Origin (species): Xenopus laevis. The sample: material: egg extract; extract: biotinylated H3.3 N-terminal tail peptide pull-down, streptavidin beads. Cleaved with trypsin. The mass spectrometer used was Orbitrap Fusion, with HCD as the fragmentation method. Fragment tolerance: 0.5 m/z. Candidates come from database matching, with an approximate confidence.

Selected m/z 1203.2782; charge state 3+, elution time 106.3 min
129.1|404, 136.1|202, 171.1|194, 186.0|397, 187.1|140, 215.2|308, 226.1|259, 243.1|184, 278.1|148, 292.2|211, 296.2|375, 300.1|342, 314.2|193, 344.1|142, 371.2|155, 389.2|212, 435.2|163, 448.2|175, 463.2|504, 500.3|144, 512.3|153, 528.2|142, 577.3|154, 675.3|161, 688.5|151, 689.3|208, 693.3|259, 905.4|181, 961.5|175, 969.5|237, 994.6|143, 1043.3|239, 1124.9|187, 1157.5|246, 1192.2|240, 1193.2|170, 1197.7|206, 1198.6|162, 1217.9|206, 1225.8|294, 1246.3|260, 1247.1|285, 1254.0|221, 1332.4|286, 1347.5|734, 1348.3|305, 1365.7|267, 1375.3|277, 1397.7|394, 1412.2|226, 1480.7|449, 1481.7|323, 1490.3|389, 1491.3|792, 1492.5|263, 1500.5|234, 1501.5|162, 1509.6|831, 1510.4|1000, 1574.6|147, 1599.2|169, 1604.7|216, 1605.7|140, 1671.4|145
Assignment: NANYKPVLVTEITDELHFYIQDVETGTQLEK
Match confidence: good
Mods: none | Formula: C162H251N39O54 | Intensity explained: 29% | Cleavages seen: 10 of 30 | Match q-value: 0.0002
Peak identities:
129.1|404 y1-H2O, 136.1|202 Y immonium, 171.1|194 n/a, 186.0|397 b2, 187.1|140 n/a, 215.2|308 n/a, 226.1|259 n/a, 243.1|184 n/a, 278.1|148 n/a, 292.2|211 n/a, 296.2|375 b5++, 300.1|342 b3, 314.2|193 n/a, 344.1|142 n/a, 371.2|155 y3-H2O, 389.2|212 y3, 435.2|163 a4, 448.2|175 n/a, 463.2|504 b4, 500.3|144 b9++ or y4-NH3, 512.3|153 n/a, 528.2|142 n/a, 577.3|154 n/a, 675.3|161 y6, 688.5|151 b6, 689.3|208 n/a, 693.3|259 n/a, 905.4|181 y8, 961.5|175 n/a, 969.5|237 b17++, 994.6|143 n/a, 1043.3|239 b18++, 1124.9|187 n/a, 1157.5|246 n/a, 1192.2|240 n/a, 1193.2|170 n/a, 1197.7|206 n/a, 1198.6|162 n/a, 1217.9|206 n/a, 1225.8|294 n/a, 1246.3|260 n/a, 1247.1|285 n/a, 1254.0|221 n/a, 1332.4|286 n/a, 1347.5|734 n/a, 1348.3|305 n/a, 1365.7|267 n/a, 1375.3|277 n/a, 1397.7|394 n/a, 1412.2|226 n/a, 1480.7|449 n/a, 1481.7|323 n/a, 1490.3|389 n/a, 1491.3|792 n/a, 1492.5|263 n/a, 1500.5|234 y26-H2O++, 1501.5|162 n/a, 1509.6|831 y26++, 1510.4|1000 n/a, 1574.6|147 n/a, 1599.2|169 n/a, 1604.7|216 n/a, 1605.7|140 n/a, 1671.4|145 n/a